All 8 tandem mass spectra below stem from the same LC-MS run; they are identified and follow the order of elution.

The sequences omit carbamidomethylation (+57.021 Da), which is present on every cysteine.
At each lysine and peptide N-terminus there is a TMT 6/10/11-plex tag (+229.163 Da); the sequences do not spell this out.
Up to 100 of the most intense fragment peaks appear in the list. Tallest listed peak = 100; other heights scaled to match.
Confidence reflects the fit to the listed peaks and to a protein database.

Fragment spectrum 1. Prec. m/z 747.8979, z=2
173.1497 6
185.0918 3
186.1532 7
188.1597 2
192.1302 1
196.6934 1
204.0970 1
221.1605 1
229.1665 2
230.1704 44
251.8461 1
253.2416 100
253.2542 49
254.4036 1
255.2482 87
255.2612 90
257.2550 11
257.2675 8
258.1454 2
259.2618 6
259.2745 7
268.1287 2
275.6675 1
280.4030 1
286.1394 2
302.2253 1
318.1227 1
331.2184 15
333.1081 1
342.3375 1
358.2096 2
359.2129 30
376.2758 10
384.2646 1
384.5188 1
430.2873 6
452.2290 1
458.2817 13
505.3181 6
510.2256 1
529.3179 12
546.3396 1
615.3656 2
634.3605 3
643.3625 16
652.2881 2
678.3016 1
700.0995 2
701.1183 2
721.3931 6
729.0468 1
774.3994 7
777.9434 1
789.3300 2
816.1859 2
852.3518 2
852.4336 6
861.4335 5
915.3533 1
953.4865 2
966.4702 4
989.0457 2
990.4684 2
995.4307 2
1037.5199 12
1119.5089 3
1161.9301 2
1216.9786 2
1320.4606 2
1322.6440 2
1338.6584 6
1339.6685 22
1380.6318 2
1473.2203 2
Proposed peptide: EVANM[Oxidation]AEEK
Confidence in the match: 99%
Peak annotations:
230.1704 → cleaved tag
331.2184 → a1+
359.2129 → b1+
376.2758 → y1+
430.2873 → a2+
458.2817 → b2+
505.3181 → y2+
529.3179 → b3+
615.3656 → a4+
634.3605 → y3+
643.3625 → b4+
852.4336 → y5+
861.4335 → b6+
966.4702 → y6+
990.4684 → b7+
1037.5199 → y7+
1119.5089 → b8+

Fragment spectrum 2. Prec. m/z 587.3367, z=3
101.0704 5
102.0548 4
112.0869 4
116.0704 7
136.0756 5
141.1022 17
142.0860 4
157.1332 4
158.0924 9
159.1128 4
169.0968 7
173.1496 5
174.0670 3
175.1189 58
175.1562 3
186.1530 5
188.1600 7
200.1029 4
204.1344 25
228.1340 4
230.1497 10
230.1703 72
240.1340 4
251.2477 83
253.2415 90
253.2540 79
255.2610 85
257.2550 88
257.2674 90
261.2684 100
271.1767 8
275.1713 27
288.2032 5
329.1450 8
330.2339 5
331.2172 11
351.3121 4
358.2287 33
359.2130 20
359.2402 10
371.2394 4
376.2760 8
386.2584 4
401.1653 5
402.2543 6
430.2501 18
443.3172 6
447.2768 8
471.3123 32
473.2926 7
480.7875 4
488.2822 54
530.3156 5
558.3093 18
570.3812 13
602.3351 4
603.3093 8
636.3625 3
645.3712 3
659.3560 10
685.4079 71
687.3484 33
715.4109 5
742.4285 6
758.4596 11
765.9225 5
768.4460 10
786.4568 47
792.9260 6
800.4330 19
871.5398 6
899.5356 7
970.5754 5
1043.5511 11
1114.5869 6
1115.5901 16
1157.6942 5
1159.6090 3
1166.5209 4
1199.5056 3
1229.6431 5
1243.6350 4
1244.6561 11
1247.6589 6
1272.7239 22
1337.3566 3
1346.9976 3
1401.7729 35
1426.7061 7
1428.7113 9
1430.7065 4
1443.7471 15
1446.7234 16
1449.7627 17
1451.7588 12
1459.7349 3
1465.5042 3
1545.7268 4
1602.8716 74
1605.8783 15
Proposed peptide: EAQEIKDEAIR
Confidence in the match: 99%
Peak annotations:
101.0704 → Q immonium
102.0548 → E immonium
112.0869 → R-NH3 immonium
158.0924 → y1-NH3+
175.1189 → y1+
230.1703 → cleaved tag
271.1767 → y2-NH3+
288.2032 → y2+
331.2172 → a1+
359.2130 → b1+
359.2402 → y3+
402.2543 → a2+
430.2501 → b2+
480.7875 → y6++
488.2822 → y4+
530.3156 → a3+
558.3093 → b3+
603.3093 → y5+
659.3560 → a4+
687.3484 → b4+
800.4330 → b5+
1157.6942 → b6+
1272.7239 → b7+
1401.7729 → b8+

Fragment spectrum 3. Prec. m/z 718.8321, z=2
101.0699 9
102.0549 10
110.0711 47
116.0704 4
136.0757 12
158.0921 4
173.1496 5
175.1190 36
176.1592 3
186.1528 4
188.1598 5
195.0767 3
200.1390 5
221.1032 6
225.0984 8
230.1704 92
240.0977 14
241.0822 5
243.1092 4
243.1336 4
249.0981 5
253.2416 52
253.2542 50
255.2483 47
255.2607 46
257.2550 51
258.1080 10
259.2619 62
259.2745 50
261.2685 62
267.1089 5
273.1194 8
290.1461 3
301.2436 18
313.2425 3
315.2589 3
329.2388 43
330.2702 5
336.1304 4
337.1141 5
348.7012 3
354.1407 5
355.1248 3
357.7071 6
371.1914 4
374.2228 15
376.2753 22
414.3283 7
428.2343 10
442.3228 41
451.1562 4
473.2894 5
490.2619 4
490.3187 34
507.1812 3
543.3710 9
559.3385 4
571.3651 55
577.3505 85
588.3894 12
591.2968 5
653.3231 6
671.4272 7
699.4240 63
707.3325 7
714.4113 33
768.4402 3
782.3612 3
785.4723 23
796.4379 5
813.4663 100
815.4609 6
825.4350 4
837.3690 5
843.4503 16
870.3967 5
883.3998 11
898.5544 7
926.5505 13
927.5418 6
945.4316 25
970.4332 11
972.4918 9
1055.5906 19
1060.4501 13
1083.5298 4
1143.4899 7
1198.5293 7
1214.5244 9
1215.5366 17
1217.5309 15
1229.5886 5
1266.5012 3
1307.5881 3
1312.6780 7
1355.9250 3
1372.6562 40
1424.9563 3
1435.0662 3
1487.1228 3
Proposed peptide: M[Oxidation]DYEYSIDR
Confidence in the match: 90%
Peak annotations:
102.0549 → E immonium
136.0757 → Y immonium
158.0921 → y1-NH3+
175.1190 → y1+
230.1704 → cleaved tag
273.1194 → y2-NH3+
290.1461 → y2+
428.2343 → b2-CH4SO+
490.2619 → y4+
591.2968 → b3-CH4SO+
653.3231 → y5+
782.3612 → y6+
883.3998 → b5-CH4SO+
945.4316 → y7+
970.4332 → b6-CH4SO+
1060.4501 → y8+
Probable second peptide in the scan: VIEQNIEQEEHSNK, 3+, precursor 719.05. Ions: y1+ 376.2753, b2+ 442.3228, y2+ 490.3187, b3+ 571.3651, y3+ 577.3505, b4+ 699.4240, y4+ 714.4113, b5+ 813.4663, y5+ 843.4503, b6+ 926.5505, y6+ 972.4918, b7+ 1055.5906, y8+ 1229.5886

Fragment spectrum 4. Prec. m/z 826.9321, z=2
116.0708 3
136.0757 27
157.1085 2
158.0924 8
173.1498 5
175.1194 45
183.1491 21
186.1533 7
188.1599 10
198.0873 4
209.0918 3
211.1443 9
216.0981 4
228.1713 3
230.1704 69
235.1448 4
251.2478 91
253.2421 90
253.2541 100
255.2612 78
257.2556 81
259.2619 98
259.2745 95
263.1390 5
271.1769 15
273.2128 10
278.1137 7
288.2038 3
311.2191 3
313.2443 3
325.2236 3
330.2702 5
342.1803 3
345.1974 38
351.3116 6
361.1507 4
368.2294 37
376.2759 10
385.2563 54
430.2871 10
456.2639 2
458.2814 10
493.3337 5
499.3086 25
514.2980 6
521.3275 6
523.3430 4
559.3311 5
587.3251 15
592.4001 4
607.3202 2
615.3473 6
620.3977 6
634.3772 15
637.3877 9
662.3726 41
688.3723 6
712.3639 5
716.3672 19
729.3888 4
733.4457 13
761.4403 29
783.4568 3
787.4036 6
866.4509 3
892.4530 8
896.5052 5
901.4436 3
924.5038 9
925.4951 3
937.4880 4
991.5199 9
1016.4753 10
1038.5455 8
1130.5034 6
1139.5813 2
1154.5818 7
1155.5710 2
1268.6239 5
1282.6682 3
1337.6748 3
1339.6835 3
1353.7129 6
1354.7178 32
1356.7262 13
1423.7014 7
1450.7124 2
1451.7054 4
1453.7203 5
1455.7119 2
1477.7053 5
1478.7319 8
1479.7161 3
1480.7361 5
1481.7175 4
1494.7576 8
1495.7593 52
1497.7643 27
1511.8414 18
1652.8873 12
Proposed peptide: DIEEANDNFK
Confidence in the match: 90%
Peak annotations:
230.1704 → cleaved tag
345.1974 → b1+
376.2759 → y1+
430.2871 → a2+
458.2814 → b2+
523.3430 → y2+
559.3311 → a3+
587.3251 → b3+
637.3877 → y3+
688.3723 → a4+
716.3672 → b4+
787.4036 → b5+
866.4509 → y5+
901.4436 → b6+
937.4880 → y6+
1016.4753 → b7+

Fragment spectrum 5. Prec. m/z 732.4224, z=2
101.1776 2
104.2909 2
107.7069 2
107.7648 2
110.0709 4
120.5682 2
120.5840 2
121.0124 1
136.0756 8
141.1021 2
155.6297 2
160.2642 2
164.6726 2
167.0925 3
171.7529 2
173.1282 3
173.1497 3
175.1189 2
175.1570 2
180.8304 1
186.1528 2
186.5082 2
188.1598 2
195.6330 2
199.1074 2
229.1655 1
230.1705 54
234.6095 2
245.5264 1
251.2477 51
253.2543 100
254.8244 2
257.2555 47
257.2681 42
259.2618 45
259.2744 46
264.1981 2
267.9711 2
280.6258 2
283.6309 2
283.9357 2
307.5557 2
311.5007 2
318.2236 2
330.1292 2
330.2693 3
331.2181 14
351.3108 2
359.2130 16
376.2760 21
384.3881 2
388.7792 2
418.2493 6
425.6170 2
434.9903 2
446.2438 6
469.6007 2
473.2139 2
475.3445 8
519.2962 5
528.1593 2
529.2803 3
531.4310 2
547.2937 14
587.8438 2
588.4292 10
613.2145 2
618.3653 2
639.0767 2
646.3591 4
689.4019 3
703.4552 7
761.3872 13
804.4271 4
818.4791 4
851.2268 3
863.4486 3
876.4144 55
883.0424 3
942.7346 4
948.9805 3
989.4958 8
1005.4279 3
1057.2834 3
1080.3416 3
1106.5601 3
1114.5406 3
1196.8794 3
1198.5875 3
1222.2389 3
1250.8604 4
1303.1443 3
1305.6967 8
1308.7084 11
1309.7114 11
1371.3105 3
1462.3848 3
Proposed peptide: ESTVDDIVK
Confidence in the match: 99%
Peak annotations:
230.1705 → cleaved tag
330.1292 → VDD internal
331.2181 → a1+
359.2130 → b1+
376.2760 → y1+
418.2493 → a2+
446.2438 → b2+
475.3445 → y2+
519.2962 → a3+
529.2803 → b3-H2O+
547.2937 → b3+
588.4292 → y3+
618.3653 → a4+
646.3591 → b4+
703.4552 → y4+
761.3872 → b5+
818.4791 → y5+
876.4144 → b6+
989.4958 → b7+

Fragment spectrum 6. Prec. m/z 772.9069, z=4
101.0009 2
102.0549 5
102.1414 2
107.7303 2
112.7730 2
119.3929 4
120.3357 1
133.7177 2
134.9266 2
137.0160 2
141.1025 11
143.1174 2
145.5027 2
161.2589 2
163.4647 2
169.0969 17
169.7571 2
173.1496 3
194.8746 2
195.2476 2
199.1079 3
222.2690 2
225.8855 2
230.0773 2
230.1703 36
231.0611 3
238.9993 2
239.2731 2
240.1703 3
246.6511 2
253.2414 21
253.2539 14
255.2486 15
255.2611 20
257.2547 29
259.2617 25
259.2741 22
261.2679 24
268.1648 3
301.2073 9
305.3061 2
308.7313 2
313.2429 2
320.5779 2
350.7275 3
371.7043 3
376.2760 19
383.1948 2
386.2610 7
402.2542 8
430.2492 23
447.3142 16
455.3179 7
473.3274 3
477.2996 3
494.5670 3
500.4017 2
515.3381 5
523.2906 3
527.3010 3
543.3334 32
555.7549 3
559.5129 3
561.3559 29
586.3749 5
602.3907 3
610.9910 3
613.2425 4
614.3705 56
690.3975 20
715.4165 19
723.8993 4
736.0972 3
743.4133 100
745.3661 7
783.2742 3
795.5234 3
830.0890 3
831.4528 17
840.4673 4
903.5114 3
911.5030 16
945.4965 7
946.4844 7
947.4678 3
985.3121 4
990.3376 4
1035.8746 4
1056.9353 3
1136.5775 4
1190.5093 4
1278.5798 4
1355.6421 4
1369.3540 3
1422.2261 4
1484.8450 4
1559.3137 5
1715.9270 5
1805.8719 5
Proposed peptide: AELAEPAVDDDPKFNDNVENAK
Confidence in the match: 99%
Peak annotations:
102.0549 → E immonium
141.1025 → PA-CO internal
169.0969 → PA internal
230.0773 → ND internal
230.1703 → cleaved tag
231.0611 → DD internal
268.1648 → PAV internal
301.2073 → b1+
376.2760 → y1+
383.1948 → PAVD internal
402.2542 → a2+
430.2492 → b2+
447.3142 → y2+
455.3179 → PK internal
515.3381 → a3+
543.3334 → b3+
561.3559 → y3+
586.3749 → a4+
613.2425 → PAVDDD internal
614.3705 → b4+
690.3975 → y4+
715.4165 → a5+
743.4133 → b5+
831.4528 → PKFND internal
840.4673 → b6+
903.5114 → y6+
911.5030 → b7+
945.4965 → PKFNDN internal
1355.6421 → b11+

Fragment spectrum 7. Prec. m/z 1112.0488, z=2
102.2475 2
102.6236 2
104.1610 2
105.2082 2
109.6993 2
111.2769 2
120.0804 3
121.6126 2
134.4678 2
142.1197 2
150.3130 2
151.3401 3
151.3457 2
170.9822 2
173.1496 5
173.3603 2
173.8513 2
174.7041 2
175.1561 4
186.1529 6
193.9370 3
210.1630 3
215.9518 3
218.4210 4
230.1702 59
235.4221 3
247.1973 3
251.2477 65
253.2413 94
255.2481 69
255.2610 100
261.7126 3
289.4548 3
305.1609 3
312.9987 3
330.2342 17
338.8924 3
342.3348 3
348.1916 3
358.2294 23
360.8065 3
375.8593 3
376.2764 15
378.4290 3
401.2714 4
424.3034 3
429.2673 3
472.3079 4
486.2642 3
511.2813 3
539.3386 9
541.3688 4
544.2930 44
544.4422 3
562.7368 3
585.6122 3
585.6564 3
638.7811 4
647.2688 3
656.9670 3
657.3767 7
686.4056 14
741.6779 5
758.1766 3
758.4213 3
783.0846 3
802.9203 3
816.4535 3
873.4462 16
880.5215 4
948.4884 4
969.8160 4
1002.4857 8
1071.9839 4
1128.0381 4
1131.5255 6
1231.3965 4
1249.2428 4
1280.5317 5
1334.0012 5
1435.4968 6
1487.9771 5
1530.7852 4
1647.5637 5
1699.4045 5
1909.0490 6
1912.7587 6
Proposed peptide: QADITDEEYNEFYK
Confidence in the match: 99%
Peak annotations:
120.0804 → F immonium
230.1702 → cleaved tag
330.2342 → a1+
358.2294 → b1+
376.2764 → y1+
401.2714 → a2+
429.2673 → b2+
539.3386 → y2+
544.2930 → b3+
657.3767 → b4+
686.4056 → y3+
758.4213 → b5+
873.4462 → b6+
1002.4857 → b7+
1131.5255 → b8+

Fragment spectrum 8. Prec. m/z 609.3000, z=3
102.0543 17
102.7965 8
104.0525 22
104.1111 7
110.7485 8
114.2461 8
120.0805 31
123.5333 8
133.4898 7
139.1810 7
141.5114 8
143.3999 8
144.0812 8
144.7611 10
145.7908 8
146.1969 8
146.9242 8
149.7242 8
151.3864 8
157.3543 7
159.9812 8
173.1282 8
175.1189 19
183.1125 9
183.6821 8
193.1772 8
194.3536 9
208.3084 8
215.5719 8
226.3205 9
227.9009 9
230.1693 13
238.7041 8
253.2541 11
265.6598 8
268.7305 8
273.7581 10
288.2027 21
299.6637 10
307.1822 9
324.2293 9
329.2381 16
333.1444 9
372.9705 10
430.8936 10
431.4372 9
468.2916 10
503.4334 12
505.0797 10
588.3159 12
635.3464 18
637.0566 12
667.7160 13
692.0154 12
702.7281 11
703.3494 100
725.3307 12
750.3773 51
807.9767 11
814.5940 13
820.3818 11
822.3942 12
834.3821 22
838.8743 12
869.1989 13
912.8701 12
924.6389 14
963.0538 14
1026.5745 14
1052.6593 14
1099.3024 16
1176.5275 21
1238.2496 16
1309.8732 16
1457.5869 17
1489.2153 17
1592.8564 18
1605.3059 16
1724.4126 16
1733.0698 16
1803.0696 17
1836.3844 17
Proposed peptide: VSGDDMEIDAFELR
Confidence in the match: 99%
Peak annotations:
102.0543 → E immonium
104.0525 → M immonium
120.0805 → F immonium
175.1189 → y1+
230.1693 → cleaved tag
288.2027 → y2+
329.2381 → b1+
588.3159 → b4+
635.3464 → y5+
703.3494 → b5+
750.3773 → y6+
834.3821 → b6+

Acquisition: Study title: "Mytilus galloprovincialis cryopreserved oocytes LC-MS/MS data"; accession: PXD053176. The biological material was derived from Mytilus galloprovincialis. Conditions of this sample: material: oocytes; multiplexed conditions: seawater control, DMSO 1.5 M, ethylene glycol 1.5 M, each cryoprotectant with flash freezing or monitored slow freezing; fraction: 2. The digest was prepared with trypsin. Data were collected on LTQ Orbitrap Elite.